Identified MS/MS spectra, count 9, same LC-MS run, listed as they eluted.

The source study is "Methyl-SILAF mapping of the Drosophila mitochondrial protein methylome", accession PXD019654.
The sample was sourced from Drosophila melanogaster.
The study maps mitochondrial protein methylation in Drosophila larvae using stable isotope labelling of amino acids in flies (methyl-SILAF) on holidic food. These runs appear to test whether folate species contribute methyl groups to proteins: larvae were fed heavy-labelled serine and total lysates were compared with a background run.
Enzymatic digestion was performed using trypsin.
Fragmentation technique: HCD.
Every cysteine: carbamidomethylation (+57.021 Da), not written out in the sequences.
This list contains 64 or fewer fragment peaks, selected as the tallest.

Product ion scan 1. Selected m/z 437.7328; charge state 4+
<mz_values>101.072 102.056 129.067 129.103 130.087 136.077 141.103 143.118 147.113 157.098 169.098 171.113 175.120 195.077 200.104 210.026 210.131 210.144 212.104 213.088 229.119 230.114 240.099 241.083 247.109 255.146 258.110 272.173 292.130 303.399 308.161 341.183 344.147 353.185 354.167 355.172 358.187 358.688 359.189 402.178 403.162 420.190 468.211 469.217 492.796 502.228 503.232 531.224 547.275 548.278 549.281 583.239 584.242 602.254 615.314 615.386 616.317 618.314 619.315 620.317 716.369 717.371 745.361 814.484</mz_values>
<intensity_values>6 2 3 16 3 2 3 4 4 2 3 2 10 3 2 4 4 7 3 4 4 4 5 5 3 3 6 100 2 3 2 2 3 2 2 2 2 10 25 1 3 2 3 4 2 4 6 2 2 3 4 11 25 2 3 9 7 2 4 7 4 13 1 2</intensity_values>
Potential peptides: {"QYQESQGLAQPDKKK": "highly likely"}
Bonds covered: 6 of 14
Protein's organism: Drosophila melanogaster
Stretches of unproven order: Q1-Y2, E4-Q6, G7-L8, A9-Q10, P11-K14
Explained peaks: 129.10 -> y1-H2O; 615.39 -> y5; 101.07 -> a1; 147.11 -> y1; 130.09 -> y1-NH3; 403.16 -> b3-NH3; 102.06 -> imm E; 492.80 -> y9++; 136.08 -> imm Y; 420.19 -> b3; 814.48 -> y7; 292.13 -> b2; 531.22 -> b4-H2O; 402.18 -> b3-H2O

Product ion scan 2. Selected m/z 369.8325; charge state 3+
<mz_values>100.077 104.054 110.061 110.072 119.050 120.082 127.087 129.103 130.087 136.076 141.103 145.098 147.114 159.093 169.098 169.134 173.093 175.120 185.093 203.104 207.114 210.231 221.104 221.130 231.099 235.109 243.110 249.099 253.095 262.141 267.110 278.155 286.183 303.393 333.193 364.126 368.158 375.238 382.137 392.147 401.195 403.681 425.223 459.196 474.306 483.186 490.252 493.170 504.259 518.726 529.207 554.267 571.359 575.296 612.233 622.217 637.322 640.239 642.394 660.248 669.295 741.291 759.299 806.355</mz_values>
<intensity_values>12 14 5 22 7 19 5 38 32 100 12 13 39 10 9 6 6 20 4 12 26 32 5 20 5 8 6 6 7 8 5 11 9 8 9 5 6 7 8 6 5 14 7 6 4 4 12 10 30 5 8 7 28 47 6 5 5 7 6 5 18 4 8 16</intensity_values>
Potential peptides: {"ATEHDEFMK": "almost certain"}
Bonds covered: 8 of 8
Protein's organism: Drosophila melanogaster
Stretches of unproven order: none
Explained peaks: 147.11 -> y1; 129.10 -> y1-H2O; 130.09 -> y1-NH3; 110.07 -> imm H; 120.08 -> imm F; 669.30 -> y5; 806.36 -> y6; 104.05 -> imm M; 403.68 -> y6++; 145.10 -> a2; 278.16 -> y2; 529.21 -> int HDEF; 382.14 -> int EHD; 554.27 -> y4; 425.22 -> y3; 392.15 -> int DEF; 459.20 -> y7-H2O++; 173.09 -> b2; 368.16 -> int TEH; 518.73 -> y8++; 364.13 -> int EHD-H2O; 483.19 -> int TEHD

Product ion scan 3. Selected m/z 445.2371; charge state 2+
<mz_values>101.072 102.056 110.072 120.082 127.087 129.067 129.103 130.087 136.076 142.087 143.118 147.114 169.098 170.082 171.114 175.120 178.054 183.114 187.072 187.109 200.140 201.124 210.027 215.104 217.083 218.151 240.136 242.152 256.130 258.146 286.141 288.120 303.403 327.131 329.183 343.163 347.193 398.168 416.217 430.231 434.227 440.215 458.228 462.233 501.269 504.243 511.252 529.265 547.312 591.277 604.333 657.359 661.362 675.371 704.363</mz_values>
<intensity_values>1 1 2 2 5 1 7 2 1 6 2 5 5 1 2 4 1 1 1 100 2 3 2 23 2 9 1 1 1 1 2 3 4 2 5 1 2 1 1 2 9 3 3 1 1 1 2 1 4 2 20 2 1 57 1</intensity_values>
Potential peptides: {"DVAGLSEAK": "almost certain"}
Bonds covered: 7 of 8
Protein's organism: Drosophila melanogaster
Stretches of unproven order: D1-V2
Explained peaks: 187.11 -> a2; 675.37 -> y7; 215.10 -> b2; 604.33 -> y6; 218.15 -> y2; 434.23 -> y4; 129.10 -> y1-H2O; 147.11 -> y1; 329.18 -> y3-H2O; 547.31 -> y5; 201.12 -> y2-NH3; 288.12 -> int SEA; 657.36 -> y7-H2O; 286.14 -> b3; 217.08 -> int SE; 171.11 -> int VA; 347.19 -> y3; 130.09 -> y1-NH3; 143.12 -> int VA-CO; 200.14 -> y2-H2O; 129.07 -> int AG; 416.22 -> y4-H2O; 242.15 -> int AGL; 258.15 -> a3; 101.07 -> int AG-CO; 343.16 -> b4; 102.06 -> imm E

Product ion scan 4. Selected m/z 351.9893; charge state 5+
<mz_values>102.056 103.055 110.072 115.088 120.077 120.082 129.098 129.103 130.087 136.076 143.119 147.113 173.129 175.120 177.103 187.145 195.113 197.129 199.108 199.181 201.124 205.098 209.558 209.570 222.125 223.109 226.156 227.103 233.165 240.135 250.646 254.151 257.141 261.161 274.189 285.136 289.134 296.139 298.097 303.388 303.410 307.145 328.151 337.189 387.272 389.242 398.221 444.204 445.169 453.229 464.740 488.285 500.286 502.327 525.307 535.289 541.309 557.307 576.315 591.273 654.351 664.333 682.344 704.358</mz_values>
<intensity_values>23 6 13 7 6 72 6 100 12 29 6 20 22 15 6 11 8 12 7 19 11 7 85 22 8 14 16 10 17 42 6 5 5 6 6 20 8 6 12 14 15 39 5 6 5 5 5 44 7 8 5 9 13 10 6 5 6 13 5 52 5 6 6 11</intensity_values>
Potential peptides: {"EKPKPETEIIFHCK": "highly likely"}
Bonds covered: 5 of 13
Protein's organism: Drosophila melanogaster
Stretches of unproven order: E1-I9
Explained peaks: 129.10 -> y1-H2O; 120.08 -> imm F; 591.27 -> y4; 444.20 -> y3; 240.14 -> b2-H2O; 307.15 -> y2; 102.06 -> a1; 147.11 -> y1; 110.07 -> imm H; 130.09 -> y1-NH3; 704.36 -> y5; 289.13 -> y2-H2O; 445.17 -> int FHC; 682.34 -> int PKPETE; 296.14 -> y4++; 337.19 -> b3-H2O; 398.22 -> int IFH; 464.74 -> y7-H2O++; 328.15 -> int PET

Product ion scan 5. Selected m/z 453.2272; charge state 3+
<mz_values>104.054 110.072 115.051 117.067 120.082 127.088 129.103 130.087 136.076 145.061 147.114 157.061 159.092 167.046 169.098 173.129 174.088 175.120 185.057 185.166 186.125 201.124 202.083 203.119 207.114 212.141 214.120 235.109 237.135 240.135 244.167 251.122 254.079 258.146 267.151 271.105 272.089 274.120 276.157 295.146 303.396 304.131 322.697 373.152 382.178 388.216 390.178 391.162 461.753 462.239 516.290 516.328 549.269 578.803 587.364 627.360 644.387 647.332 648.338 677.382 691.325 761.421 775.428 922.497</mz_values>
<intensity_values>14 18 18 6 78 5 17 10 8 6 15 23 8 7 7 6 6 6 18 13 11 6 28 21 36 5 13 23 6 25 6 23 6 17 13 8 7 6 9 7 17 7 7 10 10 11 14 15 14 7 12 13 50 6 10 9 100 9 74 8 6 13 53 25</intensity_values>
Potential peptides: {"SNSFFMGANVRK": "highly likely"}
Bonds covered: 7 of 11
Protein's organism: Drosophila melanogaster
Stretches of unproven order: S1-N2, S3-F4, N9-R11
Explained peaks: 644.39 -> y6; 120.08 -> imm F; 775.43 -> y7; 207.11 -> int SF-CO; 202.08 -> b2; 922.50 -> y8; 235.11 -> int SF; 185.06 -> b2-NH3; 129.10 -> y1-H2O; 147.11 -> y1; 461.75 -> y8++; 104.05 -> imm M; 516.33 -> y4; 267.15 -> int FF-CO; 214.12 -> int NV; 186.13 -> int NV-CO; 388.22 -> y7++; 587.36 -> y5; 382.18 -> int SFF; 130.09 -> y1-NH3; 627.36 -> y6-NH3; 271.11 -> b3-H2O; 295.15 -> int FF; 322.70 -> y6++; 272.09 -> b3-NH3; 174.09 -> a2; 578.80 -> y10++

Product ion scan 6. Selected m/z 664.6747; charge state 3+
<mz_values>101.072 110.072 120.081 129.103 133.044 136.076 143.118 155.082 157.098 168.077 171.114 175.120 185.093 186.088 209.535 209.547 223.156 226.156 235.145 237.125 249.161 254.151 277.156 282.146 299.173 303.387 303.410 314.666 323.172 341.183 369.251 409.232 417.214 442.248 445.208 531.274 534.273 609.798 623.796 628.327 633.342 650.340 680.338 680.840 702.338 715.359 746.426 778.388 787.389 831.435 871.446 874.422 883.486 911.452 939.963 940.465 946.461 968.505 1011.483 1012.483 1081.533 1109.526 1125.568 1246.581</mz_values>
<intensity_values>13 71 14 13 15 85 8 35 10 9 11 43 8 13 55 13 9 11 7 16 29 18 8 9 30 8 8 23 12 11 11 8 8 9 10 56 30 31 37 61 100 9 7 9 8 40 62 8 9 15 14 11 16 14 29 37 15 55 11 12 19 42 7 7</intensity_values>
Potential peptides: {"LGCTNRPFYHIVVMER": "almost certain"}
Bonds covered: 10 of 15
Protein's organism: Drosophila melanogaster
Stretches of unproven order: T4-R6, P7-F8, V13-E15
Explained peaks: 633.34 -> y5; 136.08 -> imm Y; 110.07 -> imm H; 746.43 -> y6; 175.12 -> y1; 1109.53 -> b9; 623.80 -> b10++; 940.47 -> y15++ isotope; 534.27 -> y4; 939.96 -> y15++; 1081.53 -> a9; 883.49 -> y7; 133.04 -> imm C(cam); 831.44 -> y13++; 946.46 -> b8; 120.08 -> imm F; 911.45 -> y14++; 171.11 -> b2; 442.25 -> y7++; 680.84 -> b11++ isotope; 143.12 -> a2; 702.34 -> b6; 680.34 -> b11++; 1246.58 -> b10

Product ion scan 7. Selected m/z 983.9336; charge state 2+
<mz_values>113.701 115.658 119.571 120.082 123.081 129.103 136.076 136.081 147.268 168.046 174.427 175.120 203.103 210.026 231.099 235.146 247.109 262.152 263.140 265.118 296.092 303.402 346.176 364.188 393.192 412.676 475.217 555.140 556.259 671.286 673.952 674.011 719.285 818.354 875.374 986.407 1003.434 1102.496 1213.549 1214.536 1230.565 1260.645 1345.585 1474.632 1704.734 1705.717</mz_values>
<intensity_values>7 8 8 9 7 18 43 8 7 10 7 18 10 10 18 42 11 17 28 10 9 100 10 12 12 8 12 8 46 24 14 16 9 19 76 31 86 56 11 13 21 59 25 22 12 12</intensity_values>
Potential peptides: {"VYTEEDQVQGFDYMSR": "almost certain"}
Bonds covered: 14 of 15
Stretches of unproven order: V1-Y2
Explained peaks: 1003.43 -> y8; 875.37 -> y7; 1102.50 -> y9; 556.26 -> y4; 136.08 -> imm Y; 235.15 -> a2; 986.41 -> y8-NH3; 263.14 -> b2; 1345.59 -> y11; 671.29 -> y5; 1474.63 -> y12; 1230.57 -> y10; 818.35 -> y6; 175.12 -> y1; 231.10 -> int TE; 262.15 -> y2; 1705.72 -> b14; 1704.73 -> y14; 393.19 -> y3; 475.22 -> b4-H2O; 364.19 -> b3; 1213.55 -> y10-NH3; 247.11 -> int YT-H2O; 265.12 -> int YT; 346.18 -> b3-H2O; 203.10 -> int TE-CO; 120.08 -> imm F; 719.29 -> b6-H2O

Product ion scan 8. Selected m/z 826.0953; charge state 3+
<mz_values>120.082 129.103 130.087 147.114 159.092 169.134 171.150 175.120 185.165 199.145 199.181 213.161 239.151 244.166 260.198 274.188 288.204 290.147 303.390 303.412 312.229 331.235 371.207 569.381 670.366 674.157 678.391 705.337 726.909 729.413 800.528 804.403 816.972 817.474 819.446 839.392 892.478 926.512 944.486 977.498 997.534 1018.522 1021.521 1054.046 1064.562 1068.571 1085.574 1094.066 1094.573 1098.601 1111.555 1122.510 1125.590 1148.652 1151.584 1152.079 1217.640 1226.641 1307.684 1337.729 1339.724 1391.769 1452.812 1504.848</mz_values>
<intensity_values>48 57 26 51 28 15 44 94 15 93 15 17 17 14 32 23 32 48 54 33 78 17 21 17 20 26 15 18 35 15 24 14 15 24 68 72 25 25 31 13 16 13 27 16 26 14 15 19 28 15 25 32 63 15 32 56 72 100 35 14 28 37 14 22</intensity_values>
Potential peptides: {"VRDAFPNATIIRPADIYGSEDR": "highly likely"}
Bonds covered: 7 of 21
Stretches of unproven order: V1-D3, A4-F5, P6-I10, I11-R12, P13-D15, I16-E20
Explained peaks: 175.12 -> y1; 839.39 -> y7; 819.45 -> b15++; 1152.08 -> b21++ isotope; 290.15 -> y2; 120.08 -> imm F; 1151.58 -> b21++; 1122.51 -> y10; 944.49 -> y17++; 1094.57 -> b20++ isotope; 1504.85 -> b14-H2O; 371.21 -> b3; 1094.07 -> b20++; 239.15 -> b2-NH3; 1085.57 -> b10; 1337.73 -> b12-NH3
Probably co-isolated: FSNSPVEYCPIALR (2+), giving 288.20 -> y2; 569.38 -> y5; 729.41 -> y6; 892.48 -> y7; 1021.52 -> y8; 1217.64 -> y10

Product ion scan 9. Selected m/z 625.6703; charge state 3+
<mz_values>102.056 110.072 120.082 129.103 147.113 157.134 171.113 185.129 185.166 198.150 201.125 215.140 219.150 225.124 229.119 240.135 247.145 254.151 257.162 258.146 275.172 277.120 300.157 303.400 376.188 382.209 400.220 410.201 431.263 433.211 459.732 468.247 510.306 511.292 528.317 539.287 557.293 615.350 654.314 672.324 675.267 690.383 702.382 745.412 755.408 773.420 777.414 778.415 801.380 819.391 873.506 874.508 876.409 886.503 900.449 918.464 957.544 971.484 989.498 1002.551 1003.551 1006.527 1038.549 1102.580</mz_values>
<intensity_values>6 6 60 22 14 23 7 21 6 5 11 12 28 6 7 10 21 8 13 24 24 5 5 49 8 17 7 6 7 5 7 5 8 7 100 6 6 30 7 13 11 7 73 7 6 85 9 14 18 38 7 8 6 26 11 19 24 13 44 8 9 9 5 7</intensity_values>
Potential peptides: {"EKDIADFVALASSPGVQK": "almost certain"}
Bonds covered: 13 of 17
Protein's organism: Drosophila melanogaster
Stretches of unproven order: E1-K2, D3-A5, G15-V16
Explained peaks: 528.32 -> y5; 773.42 -> y8; 702.38 -> y7; 120.08 -> imm F; 989.50 -> b9; 819.39 -> b7; 615.35 -> y6; 219.15 -> int FV-CO; 886.50 -> y9; 258.15 -> b2; 275.17 -> y2; 957.54 -> y10; 157.13 -> int IA-CO; 129.10 -> y1-H2O; 185.13 -> int IA; 247.15 -> int FV; 918.46 -> b8; 801.38 -> b7-H2O; 382.21 -> int PGVQ; 147.11 -> y1; 257.16 -> y2-H2O; 672.32 -> b6; 971.48 -> b9-H2O; 201.13 -> int DI-CO; 900.45 -> b8-H2O; 240.14 -> b2-H2O; 254.15 -> int PGV; 171.11 -> int VA; 654.31 -> b6-H2O; 1102.58 -> b10; 459.73 -> b8++; 511.29 -> y5-NH3; 431.26 -> y4; 229.12 -> int DI; 539.29 -> b5-H2O; 755.41 -> y8-H2O; 102.06 -> a1; 557.29 -> b5; 410.20 -> b7++; 468.25 -> b4-H2O; 300.16 -> int DIA; 433.21 -> int ADFV